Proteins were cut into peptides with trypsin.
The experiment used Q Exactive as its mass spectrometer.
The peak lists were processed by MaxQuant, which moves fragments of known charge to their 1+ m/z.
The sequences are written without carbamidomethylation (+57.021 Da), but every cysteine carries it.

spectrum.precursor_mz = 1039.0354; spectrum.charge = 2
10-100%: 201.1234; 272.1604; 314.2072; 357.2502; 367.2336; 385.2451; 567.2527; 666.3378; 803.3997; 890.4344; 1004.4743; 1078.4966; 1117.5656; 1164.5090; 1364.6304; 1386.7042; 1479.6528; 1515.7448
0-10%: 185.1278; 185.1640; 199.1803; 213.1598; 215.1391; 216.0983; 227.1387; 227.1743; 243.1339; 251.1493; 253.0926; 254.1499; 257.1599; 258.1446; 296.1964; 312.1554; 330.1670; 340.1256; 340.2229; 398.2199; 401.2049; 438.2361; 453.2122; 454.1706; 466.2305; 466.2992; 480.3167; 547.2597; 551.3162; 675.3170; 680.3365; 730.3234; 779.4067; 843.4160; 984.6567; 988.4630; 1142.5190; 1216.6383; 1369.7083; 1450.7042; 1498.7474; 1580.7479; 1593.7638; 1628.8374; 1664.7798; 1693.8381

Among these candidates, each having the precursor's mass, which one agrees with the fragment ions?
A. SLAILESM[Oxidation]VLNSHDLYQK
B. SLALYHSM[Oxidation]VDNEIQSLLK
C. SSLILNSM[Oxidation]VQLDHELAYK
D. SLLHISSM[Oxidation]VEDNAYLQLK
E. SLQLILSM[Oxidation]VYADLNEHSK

Select A (SLAILESM[Oxidation]VLNSHDLYQK). b and y ions with a match: 12 for A, 3 for B, 0 for C, 2 for D and 1 for E.

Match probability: 0.99
Fragment assignments:
185.1278,internal-LA
185.1640,internal-VL-CO
199.1803,internal-IL-CO
201.1234,b_2
213.1598,internal-VL
215.1391,internal-LE-CO
227.1743,internal-IL
243.1339,internal-LE
253.0926,internal-HD
254.1499,b_3-H2O
257.1599,y_2-H2O
258.1446,y_2-NH3
272.1604,b_3
312.1554,internal-LES-H2O
330.1670,internal-LES
340.1256,internal-SHD
357.2502,a_4
367.2336,b_4-H2O
385.2451,b_4
438.2361,y_3
453.2122,internal-SHDL
454.1706,internal-NSHD
480.3167,b_5-H2O
551.3162,y_4
666.3378,y_5
803.3997,y_6
843.4160,b_8-H2O
890.4344,y_7
1004.4743,y_8
1117.5656,y_9
1216.6383,y_10
1386.7042,y_12-CH4SO
1450.7042,y_12
1515.7448,y_13-CH4SO
1628.8374,y_14-CH4SO